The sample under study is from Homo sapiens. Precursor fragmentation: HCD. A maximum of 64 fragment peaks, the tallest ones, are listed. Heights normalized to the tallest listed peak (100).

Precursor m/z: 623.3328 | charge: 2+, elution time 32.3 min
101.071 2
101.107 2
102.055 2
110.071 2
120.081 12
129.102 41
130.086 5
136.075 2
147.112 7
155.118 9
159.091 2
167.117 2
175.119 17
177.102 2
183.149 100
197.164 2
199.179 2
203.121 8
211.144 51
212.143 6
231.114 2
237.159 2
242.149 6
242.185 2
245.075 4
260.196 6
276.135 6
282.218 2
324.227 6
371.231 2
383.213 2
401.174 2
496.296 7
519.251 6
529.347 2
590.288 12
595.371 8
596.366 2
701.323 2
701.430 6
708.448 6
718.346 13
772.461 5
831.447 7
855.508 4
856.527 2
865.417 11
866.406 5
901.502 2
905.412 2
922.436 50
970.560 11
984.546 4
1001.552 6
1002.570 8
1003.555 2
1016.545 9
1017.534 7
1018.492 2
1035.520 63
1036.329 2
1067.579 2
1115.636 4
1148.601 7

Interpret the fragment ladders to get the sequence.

In neutral form, the 2+ precursor at m/z 623.3328 has a mass of 1244.651 Da.

The y series is read from the C-terminus and starts from water plus a proton (19.018):
y1 175.119: +156.101 = R
y? 519.251: +344.132 = an open gap
y? 590.288: +71.037 = A
y? 718.346: +128.058 = Q
y? 865.417: +147.071 = F
y? 922.436: +57.019 = G
y? 1035.520: +113.084 = L/I
y? 1148.601: +113.081 = L/I
Delta mass, final y ion to intact peptide (MH+): 97.06 = P

b series, N-terminal residue first, counted from a proton (1.007):
b2 211.144: +210.137 = maybe L/I + P; order not shown
b3 324.227: +113.083 = L/I

These steps get as far as PLLGFQA<gap 344.132>R, leaving the gaps open. Each L may be isoleucine.

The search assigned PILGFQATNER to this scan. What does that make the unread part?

TNE accounts for the 344.132 gap (calc. 344.133).
Its calculated mass is 1244.651 Da, and the precursor gives 1244.651.

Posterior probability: 99%
Peak labels:
Q immonium 101.071
E immonium 102.055
F immonium 120.081
y1 175.119
a2 183.149
b2 211.144
int. FQ 276.135
b3 324.227
y3-NH3 401.174
y4 519.251
y5 590.288
y6-NH3 701.323
y6 718.346
y7 865.417
y8-NH3 905.412
y8 922.436
y9-NH3 1018.492
y9 1035.520
y10 1148.601